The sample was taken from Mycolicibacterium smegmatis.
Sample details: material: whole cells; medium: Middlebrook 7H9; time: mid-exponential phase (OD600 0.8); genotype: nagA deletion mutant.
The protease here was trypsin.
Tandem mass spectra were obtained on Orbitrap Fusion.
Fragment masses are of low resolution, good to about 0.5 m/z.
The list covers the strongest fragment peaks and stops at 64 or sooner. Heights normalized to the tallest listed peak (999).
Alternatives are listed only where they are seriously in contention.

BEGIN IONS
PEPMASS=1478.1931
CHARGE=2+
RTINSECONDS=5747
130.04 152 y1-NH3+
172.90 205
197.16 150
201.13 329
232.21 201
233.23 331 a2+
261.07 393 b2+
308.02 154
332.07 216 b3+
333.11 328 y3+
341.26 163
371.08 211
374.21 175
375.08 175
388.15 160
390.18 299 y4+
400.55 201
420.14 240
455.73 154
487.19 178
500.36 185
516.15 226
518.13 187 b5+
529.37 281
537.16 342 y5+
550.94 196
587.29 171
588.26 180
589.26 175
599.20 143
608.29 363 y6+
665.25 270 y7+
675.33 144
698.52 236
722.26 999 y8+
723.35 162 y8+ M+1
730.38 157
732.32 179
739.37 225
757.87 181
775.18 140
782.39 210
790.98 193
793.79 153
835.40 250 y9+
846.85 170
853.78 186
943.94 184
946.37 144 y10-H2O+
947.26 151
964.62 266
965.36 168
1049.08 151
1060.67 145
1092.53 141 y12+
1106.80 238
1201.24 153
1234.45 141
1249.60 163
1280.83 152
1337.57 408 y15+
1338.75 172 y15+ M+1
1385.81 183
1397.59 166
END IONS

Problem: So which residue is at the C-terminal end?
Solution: Lysine (K)

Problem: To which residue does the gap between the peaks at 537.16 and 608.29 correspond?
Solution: Observed 71.13, residue mass 71.04, matched to alanine (A).

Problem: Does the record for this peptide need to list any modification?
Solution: Yes. On the peptide: carbamidomethylation on C9.

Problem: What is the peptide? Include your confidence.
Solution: FLAADGSDC(cam)GIANVNIGTSGAEIGGAFGGEK
Certainty: 99%

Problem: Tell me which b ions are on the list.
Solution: b2, b3 and b5.

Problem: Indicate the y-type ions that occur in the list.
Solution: y3, y4, y5, y6, y7, y8, y9, y12 and y15.

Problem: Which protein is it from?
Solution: aldehyde dehydrogenase (NAD(+)) (pcd, I7G4T8), residues 458 to 488.